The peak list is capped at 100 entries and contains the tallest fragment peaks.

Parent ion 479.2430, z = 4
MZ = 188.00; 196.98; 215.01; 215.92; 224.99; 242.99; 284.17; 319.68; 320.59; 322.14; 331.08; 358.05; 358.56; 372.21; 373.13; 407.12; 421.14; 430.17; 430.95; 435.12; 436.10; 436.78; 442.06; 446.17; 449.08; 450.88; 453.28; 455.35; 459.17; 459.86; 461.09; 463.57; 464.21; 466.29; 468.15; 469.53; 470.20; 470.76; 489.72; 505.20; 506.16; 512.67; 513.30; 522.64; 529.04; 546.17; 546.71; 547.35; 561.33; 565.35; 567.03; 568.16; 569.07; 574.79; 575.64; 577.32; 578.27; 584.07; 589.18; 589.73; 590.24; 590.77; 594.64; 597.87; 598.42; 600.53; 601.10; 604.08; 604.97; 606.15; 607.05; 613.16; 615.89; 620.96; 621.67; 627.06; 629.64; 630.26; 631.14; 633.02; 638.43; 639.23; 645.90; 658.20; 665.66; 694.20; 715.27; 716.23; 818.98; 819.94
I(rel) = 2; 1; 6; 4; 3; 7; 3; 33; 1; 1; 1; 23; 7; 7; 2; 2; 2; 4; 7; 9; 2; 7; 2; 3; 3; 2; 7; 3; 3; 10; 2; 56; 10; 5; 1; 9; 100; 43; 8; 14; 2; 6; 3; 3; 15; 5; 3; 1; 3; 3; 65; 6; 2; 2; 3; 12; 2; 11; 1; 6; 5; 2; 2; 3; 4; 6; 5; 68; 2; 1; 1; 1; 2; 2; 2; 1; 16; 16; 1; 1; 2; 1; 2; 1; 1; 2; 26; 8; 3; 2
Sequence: NTNFFHESGLEAHVALK
Confidence: 99%
PTMs: none
Precursor error: -0.1 ppm
Bond coverage: 4 of 16
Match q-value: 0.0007
Protein: Apolipoprotein B-100 (APOB, P04114)
Position in protein: 902-918
Organism: Homo sapiens
Order not shown by the fragments: N1-H6, E7-S8, G9-E11, A12-H13, V14-K17
Fragment annotation: 319.68: y6(2+), 430.17: y4, 459.17: b4-H2O, 469.53: y9(2+), 529.04: y14(3+) or b14(3+), 567.03: y15(3+) or y5, 577.32: y11(2+), 630.26: b11-NH3(2+) or b11-H2O(2+), 638.43: y6

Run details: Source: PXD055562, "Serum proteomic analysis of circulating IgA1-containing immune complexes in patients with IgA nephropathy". Organism(s): Homo sapiens. Protease: trypsin. Data were collected on LTQ Orbitrap Velos. Fragment tolerance: 0.5 m/z.